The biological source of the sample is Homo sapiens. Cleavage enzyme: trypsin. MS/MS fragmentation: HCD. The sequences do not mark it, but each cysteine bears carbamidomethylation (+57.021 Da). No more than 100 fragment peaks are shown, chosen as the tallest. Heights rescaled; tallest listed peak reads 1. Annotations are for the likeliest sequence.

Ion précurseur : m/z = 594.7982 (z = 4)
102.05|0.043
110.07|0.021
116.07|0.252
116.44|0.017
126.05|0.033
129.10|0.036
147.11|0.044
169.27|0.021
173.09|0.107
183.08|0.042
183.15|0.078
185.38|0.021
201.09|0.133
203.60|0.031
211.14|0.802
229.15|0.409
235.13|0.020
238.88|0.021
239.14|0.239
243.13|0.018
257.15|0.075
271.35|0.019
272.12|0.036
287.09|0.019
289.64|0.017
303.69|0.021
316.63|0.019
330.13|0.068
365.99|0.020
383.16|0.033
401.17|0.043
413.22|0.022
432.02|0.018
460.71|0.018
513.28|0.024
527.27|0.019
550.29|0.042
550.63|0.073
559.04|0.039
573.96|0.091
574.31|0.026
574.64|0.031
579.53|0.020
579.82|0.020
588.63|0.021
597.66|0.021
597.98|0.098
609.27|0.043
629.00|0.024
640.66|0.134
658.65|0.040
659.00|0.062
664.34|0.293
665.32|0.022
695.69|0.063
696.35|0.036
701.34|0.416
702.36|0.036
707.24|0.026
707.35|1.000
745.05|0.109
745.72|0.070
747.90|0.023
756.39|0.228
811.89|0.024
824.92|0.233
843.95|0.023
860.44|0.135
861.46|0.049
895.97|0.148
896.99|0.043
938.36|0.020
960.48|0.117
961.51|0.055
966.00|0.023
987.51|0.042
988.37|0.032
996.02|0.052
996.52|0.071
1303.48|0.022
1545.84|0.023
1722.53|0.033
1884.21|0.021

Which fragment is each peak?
{"102.05": "imm. E", "110.07": "imm. H", "116.07": "a1", "129.10": "y1-H2O", "147.11": "y1", "173.09": "internal-EA-CO", "183.08": "internal-EA-H2O", "201.09": "internal-EA", "229.15": "a2", "239.14": "b2-H2O", "243.13": "internal-IE", "257.15": "b2", "272.12": "internal-AEA", "330.13": "internal-EAE", "550.29": "y13(3+)", "573.96": "y14(3+)", "640.66": "y16(3+)", "664.34": "y17(3+)", "701.34": "b18(3+)", "707.35": "y18(3+)", "745.05": "y19(3+)", "756.39": "y12(2+)", "824.92": "y13(2+)", "860.44": "y6", "895.97": "y15(2+)", "960.48": "y16(2+)", "996.02": "y17(2+)", "996.52": "y17(2+) iso1"}

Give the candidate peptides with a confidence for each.
* (+42.01)-TIEAEAAHGTVTRHYREHQK 99%

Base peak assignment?
The ion at m/z 707.35 is y18(3+), corresponding to the last 18 residues (EAEAAHGTVTRHYREHQK), charge 3+.

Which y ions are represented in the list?
y1, y6, y12, y13, y14, y15, y16, y17, y18 and y19.